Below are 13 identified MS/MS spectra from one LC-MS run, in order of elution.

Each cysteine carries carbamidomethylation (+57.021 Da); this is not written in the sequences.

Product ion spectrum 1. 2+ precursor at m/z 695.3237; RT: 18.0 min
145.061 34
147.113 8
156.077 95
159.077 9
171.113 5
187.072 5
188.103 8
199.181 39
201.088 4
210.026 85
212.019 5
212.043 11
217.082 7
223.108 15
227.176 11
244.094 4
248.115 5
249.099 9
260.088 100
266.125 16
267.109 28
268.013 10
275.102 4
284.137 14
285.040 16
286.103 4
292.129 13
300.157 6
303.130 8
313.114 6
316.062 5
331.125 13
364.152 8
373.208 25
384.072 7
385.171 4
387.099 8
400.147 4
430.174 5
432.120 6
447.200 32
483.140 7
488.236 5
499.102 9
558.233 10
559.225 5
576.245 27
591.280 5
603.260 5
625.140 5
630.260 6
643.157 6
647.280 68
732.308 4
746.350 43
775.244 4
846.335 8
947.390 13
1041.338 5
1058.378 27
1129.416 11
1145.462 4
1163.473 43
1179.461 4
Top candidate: LLSETNEDDPEK
Certainty: 99%
Peak labels: 147.113 [y1], 199.181 [a2], 227.176 [b2], 373.208 [y3], 488.236 [y4], 603.260 [y5], 630.260 [y11-17^2], 732.308 [y6], 846.335 [y7], 947.390 [y8], 1145.462 [y10-18], 1163.473 [y10]

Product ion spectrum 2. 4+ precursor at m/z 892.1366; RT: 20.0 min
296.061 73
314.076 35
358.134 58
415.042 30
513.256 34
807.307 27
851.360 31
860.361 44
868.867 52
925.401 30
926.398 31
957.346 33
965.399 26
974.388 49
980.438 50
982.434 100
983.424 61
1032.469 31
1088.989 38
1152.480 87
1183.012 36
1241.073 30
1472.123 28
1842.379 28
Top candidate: NNEEGSNNDINTSNVNIENNNIGDSHQDNHSR
Certainty: 90%
Peak labels: 358.134 [b3], 513.256 [y4], 860.361 [y15-17^2], 868.867 [y15^2], 925.401 [y16^2], 980.438 [y8], 982.434 [y17^2], 1088.989 [y19^2], 1152.480 [y10], 1183.012 [y21^2]

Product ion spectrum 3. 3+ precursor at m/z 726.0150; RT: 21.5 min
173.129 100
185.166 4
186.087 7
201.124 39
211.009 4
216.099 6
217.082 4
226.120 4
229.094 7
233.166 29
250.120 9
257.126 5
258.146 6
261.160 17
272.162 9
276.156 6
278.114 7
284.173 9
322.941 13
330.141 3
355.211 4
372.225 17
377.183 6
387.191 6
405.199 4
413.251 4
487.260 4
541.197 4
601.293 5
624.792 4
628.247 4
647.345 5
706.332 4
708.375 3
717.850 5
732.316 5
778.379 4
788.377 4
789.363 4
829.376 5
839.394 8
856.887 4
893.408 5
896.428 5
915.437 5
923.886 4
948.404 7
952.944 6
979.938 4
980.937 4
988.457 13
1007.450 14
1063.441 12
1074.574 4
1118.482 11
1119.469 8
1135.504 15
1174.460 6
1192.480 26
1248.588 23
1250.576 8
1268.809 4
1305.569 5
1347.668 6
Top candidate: SLANNTNNVIQNDMNKEEK
Certainty: 99%
Peak labels: 173.129 [a2], 186.087 [int(AN)], 201.124 [b2], 216.099 [int(NT)], 229.094 [int(NN)], 258.146 [y2-18], 272.162 [b3], 276.156 [y2], 330.141 [int(NNT)], 387.191 [y3-18], 405.199 [y3], 601.293 [b6], 624.792 [y10^2], 647.345 [y5], 778.379 [y6], 788.377 [y13^2], 829.376 [b8], 893.408 [y7], 952.944 [y16^2], 979.938 [y17-17^2], 988.457 [y17^2], 1007.450 [y8], 1118.482 [y9-17], 1135.504 [y9], 1248.588 [y10], 1347.668 [y11]
Likely also present: FLEDSEMNDPQK [z=2] - 261.160 [b2], 372.225 [y3], 1063.441 [y9], 1192.480 [y10], 1305.569 [y11]

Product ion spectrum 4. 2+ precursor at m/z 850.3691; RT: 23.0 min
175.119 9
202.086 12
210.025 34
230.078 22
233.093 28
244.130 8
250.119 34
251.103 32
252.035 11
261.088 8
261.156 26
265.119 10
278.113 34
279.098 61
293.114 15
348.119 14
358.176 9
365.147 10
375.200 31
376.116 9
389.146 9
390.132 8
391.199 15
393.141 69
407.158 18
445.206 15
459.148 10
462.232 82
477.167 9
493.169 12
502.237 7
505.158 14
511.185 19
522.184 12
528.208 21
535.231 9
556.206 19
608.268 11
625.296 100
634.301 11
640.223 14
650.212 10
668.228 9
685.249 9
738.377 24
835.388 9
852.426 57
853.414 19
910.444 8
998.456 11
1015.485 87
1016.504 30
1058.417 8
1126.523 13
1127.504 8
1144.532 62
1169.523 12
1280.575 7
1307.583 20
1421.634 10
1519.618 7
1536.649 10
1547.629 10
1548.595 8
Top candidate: YDNYEYNIYSNNK
Certainty: 99%
Peak labels: 230.078 [int(DN)], 244.130 [y2-17], 250.119 [int(NY-28)], 251.103 [a2], 261.088 [b2-18], 261.156 [y2], 265.119 [int(YE-28)], 278.113 [int(NY)], 279.098 [b2], 293.114 [int(YE)], 358.176 [y3-17], 365.147 [a3], 375.200 [y3], 376.116 [b3-17], 389.146 [int(NYE-18)], 391.199 [int(YNI)], 393.141 [b3], 407.158 [int(NYE)], 445.206 [y4-17], 462.232 [y4], 522.184 [int(DNYE)], 528.208 [a4], 556.206 [b4], 608.268 [y5-17], 625.296 [y5], 668.228 [b5-17], 685.249 [b5], 738.377 [y6], 835.388 [y7-17], 852.426 [y7], 998.456 [y8-17], 1015.485 [y8], 1058.417 [b8-17], 1126.523 [y9-18], 1127.504 [y9-17], 1144.532 [y9], 1307.583 [y10], 1421.634 [y11], 1536.649 [y12]

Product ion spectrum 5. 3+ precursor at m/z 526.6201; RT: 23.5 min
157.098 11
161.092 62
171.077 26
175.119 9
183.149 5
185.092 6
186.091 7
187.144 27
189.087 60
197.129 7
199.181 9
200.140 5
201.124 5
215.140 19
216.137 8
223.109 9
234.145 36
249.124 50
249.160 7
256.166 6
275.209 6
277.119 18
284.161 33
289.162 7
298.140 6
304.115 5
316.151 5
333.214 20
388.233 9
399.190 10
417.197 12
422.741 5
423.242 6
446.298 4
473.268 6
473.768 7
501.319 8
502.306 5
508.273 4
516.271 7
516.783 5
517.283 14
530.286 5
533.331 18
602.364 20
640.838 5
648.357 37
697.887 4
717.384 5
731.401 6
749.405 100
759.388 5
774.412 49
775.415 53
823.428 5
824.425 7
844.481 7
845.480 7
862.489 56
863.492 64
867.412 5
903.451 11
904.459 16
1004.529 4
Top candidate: SPLYIELKDEDKK
Certainty: 90%
Peak labels: 157.098 [a2], 185.092 [b2], 275.209 [y2], 530.286 [b9^2], 640.838 [y10^2], 1004.529 [y8]
Likely also present: FEGDTLVNR [z=2] - 175.119 [y1], 277.119 [b2], 289.162 [y2], 602.364 [y5], 717.384 [y6], 774.412 [y7], 903.451 [y8]

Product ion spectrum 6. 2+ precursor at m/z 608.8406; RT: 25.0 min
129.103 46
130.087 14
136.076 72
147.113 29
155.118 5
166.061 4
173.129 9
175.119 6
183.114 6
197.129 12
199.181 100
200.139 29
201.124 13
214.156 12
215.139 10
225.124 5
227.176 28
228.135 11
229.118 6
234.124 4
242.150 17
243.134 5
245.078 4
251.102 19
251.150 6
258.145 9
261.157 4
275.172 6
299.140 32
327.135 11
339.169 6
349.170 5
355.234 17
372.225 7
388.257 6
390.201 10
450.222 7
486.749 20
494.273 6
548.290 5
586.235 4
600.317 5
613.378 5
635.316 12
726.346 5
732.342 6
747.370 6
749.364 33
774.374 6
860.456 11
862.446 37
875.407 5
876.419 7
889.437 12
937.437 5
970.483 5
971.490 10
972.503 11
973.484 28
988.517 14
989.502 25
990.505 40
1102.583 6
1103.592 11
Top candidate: IIQINSCLQK
Certainty: 99%
Peak labels: 129.103 [y1-18], 130.087 [y1-17], 147.113 [y1], 199.181 [a2], 200.139 [int(IN-28)], 214.156 [int(IQ-28)], 227.176 [b2], 228.135 [int(IN)], 242.150 [int(IQ)], 258.145 [y2-17], 275.172 [y2], 355.234 [b3], 388.257 [y3], 486.749 [y8-18^2], 548.290 [y4], 635.316 [y5], 732.342 [y6-17], 749.364 [y6], 862.446 [y7], 972.503 [y8-18], 973.484 [y8-17], 990.505 [y8], 1103.592 [y9]

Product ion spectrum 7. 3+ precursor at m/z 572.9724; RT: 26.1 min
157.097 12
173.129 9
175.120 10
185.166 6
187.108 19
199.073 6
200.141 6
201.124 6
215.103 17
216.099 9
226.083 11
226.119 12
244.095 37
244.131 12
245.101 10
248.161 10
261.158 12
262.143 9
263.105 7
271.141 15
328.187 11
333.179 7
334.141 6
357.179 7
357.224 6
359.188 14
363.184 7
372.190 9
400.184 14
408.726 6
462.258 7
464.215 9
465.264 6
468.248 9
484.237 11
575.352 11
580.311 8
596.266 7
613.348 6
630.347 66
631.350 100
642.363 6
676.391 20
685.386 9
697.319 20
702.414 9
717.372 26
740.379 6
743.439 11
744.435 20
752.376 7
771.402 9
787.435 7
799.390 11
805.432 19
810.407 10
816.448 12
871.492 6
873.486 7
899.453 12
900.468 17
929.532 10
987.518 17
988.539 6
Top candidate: DKLAEQNLETLDVTK
Certainty: 90%
Peak labels: 226.119 [b2-18], 244.131 [b2], 248.161 [y2], 462.258 [y4], 676.391 [y6], 787.435 [y7-18], 799.390 [b7], 805.432 [y7]
Likely also present: SLRPTSEQLQSLNLK [z=3] - 201.124 [b2], 357.224 [b3], 642.363 [b6], 702.414 [y6], 771.402 [b7]

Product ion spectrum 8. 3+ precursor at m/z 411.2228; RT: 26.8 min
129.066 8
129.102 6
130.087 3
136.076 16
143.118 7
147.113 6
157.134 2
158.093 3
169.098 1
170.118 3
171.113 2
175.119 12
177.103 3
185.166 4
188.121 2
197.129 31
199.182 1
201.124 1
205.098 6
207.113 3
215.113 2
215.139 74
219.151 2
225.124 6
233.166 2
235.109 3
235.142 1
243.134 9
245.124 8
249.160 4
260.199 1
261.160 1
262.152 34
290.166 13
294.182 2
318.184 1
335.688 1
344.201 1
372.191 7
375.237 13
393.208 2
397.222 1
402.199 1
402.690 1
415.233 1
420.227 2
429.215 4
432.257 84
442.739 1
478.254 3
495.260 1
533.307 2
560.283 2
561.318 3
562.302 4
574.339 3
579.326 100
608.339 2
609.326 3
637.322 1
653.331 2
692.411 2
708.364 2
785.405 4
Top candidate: LYAVDHLCIK
Certainty: 90%
Peak labels: 129.102 [y1-18], 130.087 [y1-17], 136.076 [imm. Y], 147.113 [y1], 249.160 [a2], 260.199 [y2], 335.688 [y5^2], 393.208 [y6^2], 420.227 [y3], 442.739 [y7^2], 478.254 [y8^2], 533.307 [y4], 653.331 [y5-17], 785.405 [y6]
Likely also present: EIFGISR [z=2] - 175.119 [y1], 243.134 [b2], 262.152 [y2], 375.237 [y3], 432.257 [y4], 579.326 [y5], 692.411 [y6]

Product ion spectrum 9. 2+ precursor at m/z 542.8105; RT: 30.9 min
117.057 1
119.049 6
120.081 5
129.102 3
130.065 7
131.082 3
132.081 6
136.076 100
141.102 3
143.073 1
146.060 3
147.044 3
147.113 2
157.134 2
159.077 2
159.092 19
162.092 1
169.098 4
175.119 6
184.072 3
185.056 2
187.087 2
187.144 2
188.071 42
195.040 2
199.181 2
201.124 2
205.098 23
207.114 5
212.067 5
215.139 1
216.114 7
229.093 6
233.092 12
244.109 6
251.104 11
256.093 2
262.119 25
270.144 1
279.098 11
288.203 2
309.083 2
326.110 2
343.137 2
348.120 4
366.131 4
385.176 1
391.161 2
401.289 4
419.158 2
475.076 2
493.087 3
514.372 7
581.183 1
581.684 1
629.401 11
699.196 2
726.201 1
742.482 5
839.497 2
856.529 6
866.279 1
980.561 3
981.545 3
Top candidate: NNNLDILIR
Certainty: 90%
Peak labels: 175.119 [y1], 212.067 [b2-17], 229.093 [b2], 288.203 [y2], 326.110 [b3-17], 343.137 [b3], 401.289 [y3], 514.372 [y4], 629.401 [y5], 742.482 [y6], 839.497 [y7-17], 856.529 [y7]

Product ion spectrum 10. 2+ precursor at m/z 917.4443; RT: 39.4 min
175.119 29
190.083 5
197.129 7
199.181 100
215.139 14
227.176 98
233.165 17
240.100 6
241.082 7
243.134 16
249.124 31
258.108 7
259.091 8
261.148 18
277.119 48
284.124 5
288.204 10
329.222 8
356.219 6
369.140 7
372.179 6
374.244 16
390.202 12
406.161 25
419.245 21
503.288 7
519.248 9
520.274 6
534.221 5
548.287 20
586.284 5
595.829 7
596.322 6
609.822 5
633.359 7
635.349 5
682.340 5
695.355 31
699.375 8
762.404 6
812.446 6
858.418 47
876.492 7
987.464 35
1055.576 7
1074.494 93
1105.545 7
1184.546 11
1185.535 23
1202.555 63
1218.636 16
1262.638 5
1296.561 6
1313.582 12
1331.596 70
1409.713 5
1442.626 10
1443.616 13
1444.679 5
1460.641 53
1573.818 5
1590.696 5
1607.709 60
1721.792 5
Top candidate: ILFEEQSEYFEMLR
Certainty: 99%
Peak labels: 175.119 [y1], 199.181 [a2], 227.176 [b2], 240.100 [int(EQ-18)], 241.082 [int(EE-18)], 249.124 [int(FE-28)], 258.108 [int(EQ)], 259.091 [int(EE)], 277.119 [int(FE)], 288.204 [y2], 374.244 [b3], 390.202 [int(LFE)], 406.161 [int(FEE)], 419.245 [y3], 503.288 [b4], 519.248 [int(LFEE)], 534.221 [int(FEEQ)], 548.287 [y4], 695.355 [y5], 858.418 [y6], 987.464 [y7], 1074.494 [y8], 1184.546 [y9-18], 1185.535 [y9-17], 1202.555 [y9], 1313.582 [y10-18], 1331.596 [y10], 1442.626 [y11-18], 1443.616 [y11-17], 1460.641 [y11], 1607.709 [y12]

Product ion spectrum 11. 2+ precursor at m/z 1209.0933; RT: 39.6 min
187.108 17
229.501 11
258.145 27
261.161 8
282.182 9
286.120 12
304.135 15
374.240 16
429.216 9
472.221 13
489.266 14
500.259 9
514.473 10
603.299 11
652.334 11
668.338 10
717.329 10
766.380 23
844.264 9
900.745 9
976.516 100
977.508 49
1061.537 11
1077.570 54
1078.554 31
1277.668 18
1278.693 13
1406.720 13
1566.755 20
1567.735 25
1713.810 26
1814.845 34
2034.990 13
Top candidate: SVAMTLTFCETVTPLNYDNLK
Certainty: 99%
Peak labels: 187.108 [b2], 258.145 [b3], 304.135 [int(AMT)], 374.240 [y3], 472.221 [b5-18], 489.266 [y4], 652.334 [y5], 766.380 [y6], 976.516 [y8], 1077.570 [y9], 1277.668 [y11], 1406.720 [y12], 1566.755 [y13], 1713.810 [y14], 1814.845 [y15]

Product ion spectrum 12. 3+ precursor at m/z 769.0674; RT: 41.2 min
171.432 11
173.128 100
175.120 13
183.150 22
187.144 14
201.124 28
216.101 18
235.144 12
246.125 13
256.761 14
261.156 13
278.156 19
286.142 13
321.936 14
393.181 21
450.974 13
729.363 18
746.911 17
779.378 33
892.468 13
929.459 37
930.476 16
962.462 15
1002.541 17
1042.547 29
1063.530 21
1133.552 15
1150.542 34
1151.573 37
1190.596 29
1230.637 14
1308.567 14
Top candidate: SIDELKNELLSGNICLLDMK
Certainty: 90%
Peak labels: 173.128 [a2], 201.124 [b2], 278.156 [y2], 393.181 [y3], 779.378 [y6], 892.468 [y7], 929.459 [b8], 1042.547 [b9], 1063.530 [y9], 1133.552 [y10-17]

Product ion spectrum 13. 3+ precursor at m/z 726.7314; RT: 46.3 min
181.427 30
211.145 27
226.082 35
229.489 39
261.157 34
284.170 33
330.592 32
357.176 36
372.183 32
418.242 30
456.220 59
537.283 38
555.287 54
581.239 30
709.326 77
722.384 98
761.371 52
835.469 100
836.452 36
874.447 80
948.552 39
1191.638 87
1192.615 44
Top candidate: LRPEPEIIENILEELENK
Certainty: 90%
Peak labels: 261.157 [y2], 357.176 [int(IEN)], 418.242 [b7^2], 722.384 [b6], 761.371 [y6], 835.469 [b7], 874.447 [y7], 948.552 [b8], 1191.638 [b10]

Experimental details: Biotin labelling (50 µM); streptavidin bead enrichment; SP3 tryptic digestion; nanoLC on HSS-T3 C18 with a 40-min gradient; Orbitrap Exploris 480 positive-mode DDA Top10; label-free quantification in MaxQuant; three technical replicates. Sample conditions: organism: Plasmodium falciparum; strain: NF54; extract: streptavidin pull-down of biotinylated proteins; method: nanoLC-MS/MS Orbitrap Exploris 480 DDA positive mode. Digestion was done with trypsin. Fragmentation = HCD.